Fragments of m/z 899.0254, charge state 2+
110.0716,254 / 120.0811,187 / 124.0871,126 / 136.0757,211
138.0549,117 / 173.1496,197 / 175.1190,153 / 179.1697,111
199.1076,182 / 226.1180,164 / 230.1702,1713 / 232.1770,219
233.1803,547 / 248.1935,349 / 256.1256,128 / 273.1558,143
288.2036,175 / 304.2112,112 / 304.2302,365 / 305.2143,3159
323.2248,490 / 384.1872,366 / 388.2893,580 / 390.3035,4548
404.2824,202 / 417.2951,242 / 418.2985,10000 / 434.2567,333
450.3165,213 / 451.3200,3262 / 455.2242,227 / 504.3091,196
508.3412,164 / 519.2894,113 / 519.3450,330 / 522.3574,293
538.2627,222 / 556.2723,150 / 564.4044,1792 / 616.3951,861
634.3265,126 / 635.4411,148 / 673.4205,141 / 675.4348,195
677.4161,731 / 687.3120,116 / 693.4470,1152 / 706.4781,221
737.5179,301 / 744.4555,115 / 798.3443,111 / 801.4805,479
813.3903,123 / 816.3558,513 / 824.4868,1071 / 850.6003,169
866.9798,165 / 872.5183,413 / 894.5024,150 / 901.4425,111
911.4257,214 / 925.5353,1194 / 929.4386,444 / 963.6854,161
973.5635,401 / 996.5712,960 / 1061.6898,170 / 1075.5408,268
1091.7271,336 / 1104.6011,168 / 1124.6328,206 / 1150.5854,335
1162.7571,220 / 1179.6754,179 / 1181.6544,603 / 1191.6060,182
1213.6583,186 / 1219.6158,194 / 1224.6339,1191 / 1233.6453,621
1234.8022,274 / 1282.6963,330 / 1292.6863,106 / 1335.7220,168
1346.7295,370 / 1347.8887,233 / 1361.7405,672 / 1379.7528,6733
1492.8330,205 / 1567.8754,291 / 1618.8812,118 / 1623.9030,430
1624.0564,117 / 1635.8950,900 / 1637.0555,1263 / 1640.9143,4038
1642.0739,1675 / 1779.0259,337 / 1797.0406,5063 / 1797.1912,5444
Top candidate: (+304.21)-IPTGQATMELK(+304.21)
Certainty: near certain
Modified residues: a TMTpro tag on the N-terminus and a TMTpro tag on K11
Elemental formula: C67[13C]14H139N15[15N]4O23S
Theoretical neutral mass: 1796.0363 Da
Intensity explained: 59%
Backbone bonds with an ion: 10 of 10
Protein: Protein AHNAK2 isoform X1 (AHNAK2, A0A9F5IB33)
Residues: 2366-2376
Protein's organism: Python bivittatus
Neutral mass: 1796.036 Da
Assigned peaks:
| m/z | ion |
|---|---|
| 199.1076 | internal-PT |
| 305.2143 | cleaved tag |
| 384.1872 | internal-PTGQ |
| 390.3035 | a1 |
| 418.2985 | b1 |
| 451.3200 | y1 |
| 455.2242 | internal-PTGQA |
| 556.2723 | internal-PTGQAT |
| 564.4044 | y2 |
| 616.3951 | b3 |
| 673.4205 | b4 |
| 675.4348 | y3-H2O |
| 693.4470 | y3 |
| 801.4805 | b5 |
| 824.4868 | y4 |
| 872.5183 | b6 |
| 925.5353 | y5 |
| 973.5635 | b7 |
| 996.5712 | y6 |
| 1104.6011 | b8 |
| 1124.6328 | y7 |
| 1181.6544 | y8 |
| 1233.6453 | b9 |
| 1282.6963 | y9 |
| 1346.7295 | b10 |
| 1361.7405 | y10-H2O |
| 1379.7528 | y10 |
| 1797.0406 | p |

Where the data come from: Species of origin: Python bivittatus. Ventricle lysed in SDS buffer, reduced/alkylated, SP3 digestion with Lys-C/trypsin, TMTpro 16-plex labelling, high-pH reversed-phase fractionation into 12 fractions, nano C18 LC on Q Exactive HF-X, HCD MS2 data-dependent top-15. Recorded for this sample: material: heart ventricle tissue; mixed: pooled feeding timepoints (TMT multiplex). The digest was prepared with trypsin. The mass spectrometer was Q Exactive HF-X. The peak lists were processed by MaxQuant, which moves fragments of known charge to their 1+ m/z.